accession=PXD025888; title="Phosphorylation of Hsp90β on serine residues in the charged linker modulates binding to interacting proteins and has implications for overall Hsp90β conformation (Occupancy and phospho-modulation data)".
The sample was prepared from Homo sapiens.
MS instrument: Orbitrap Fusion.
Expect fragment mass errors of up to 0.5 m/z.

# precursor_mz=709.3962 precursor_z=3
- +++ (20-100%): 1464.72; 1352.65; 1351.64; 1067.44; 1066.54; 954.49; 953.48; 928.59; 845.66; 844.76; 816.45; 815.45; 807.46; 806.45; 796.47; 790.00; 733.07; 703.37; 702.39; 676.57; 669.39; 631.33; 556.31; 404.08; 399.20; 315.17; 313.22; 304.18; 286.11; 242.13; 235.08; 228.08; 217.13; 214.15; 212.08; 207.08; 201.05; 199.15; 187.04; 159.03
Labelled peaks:
mz,ion
212.08,y2 +GK[Label:13C(6)15N(2)]
313.22,y3 +T
556.31,y6 +SGV
669.39,y7 +I
806.45,y8 +H
953.48,y9 +F
1066.54,y10 +L
1351.64,y13 +GDL
676.57,y13(2+)
1464.72,y14 +L
733.07,y14(2+)
631.33,y18(3+)
235.08,b2 +FS
815.45,b8-17
207.08,a2
807.46,y8 M+1
816.45,b8-17 M+1
954.49,y9 M+1
1352.65,y13 M+1
Candidates, best first:
  FSSVQLLGDLLFHISGVTGK[Label:13C(6)15N(2)] 0.99
Modified residues: a heavy SILAC label on K20 | Formula: C92[13C]6H156N22[15N]2O28 | Monoisotopic mass: 2125.1663 Da | Mass error: +0.2 ppm | Cleavages seen: 10 of 19 | Protein's organism: Homo sapiens | Measured neutral mass: 2125.167 Da | Order not fixed by the main ion series: F1-S2, S3-L6, G8-L10, S15-V17, G19-K20